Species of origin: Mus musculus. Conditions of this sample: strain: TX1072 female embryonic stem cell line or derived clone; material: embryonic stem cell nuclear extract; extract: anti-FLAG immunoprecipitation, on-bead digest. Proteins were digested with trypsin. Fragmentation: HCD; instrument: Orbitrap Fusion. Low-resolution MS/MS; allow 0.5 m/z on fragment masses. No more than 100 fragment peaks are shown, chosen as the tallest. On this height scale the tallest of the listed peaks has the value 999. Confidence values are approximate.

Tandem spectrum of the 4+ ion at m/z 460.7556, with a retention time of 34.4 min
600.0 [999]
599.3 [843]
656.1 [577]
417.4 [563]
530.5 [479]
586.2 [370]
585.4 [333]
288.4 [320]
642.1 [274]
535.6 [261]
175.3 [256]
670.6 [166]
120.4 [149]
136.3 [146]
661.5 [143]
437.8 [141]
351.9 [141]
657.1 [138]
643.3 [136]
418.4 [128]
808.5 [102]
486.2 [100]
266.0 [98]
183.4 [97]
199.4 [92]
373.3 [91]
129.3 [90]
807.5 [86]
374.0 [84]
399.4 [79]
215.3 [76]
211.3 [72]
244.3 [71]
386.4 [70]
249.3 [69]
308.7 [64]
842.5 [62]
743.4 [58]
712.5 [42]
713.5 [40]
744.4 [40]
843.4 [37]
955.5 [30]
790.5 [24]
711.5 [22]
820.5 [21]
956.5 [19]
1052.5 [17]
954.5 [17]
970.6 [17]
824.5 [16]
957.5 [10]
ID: SRGLSPGRAGEELIELR
ID confidence: 99%
Chemical formula: C77H134N26O26; Calculated monoisotopic mass: 1838.9963 Da; Precursor mass error: -1.6 ppm; Matched intensity: 51%; Protein match: MISP family member 3 (Misp3, A0A087WQ89)
Marked peaks: 175.3 -> y1 | 244.3 -> b2 | 266.0 -> y4²⁺ | 288.4 -> y2 | 386.4 -> a4 | 399.4 -> y3-H2O | 417.4 -> y3 | 418.4 -> y3 13C | 437.8 -> b13³⁺ | 530.5 -> y4 | 585.4 -> y16³⁺ | 599.3 -> b12²⁺ | 656.1 -> b13²⁺ | 661.5 -> y12-H2O²⁺ | 670.6 -> y12²⁺ | 712.5 -> b14²⁺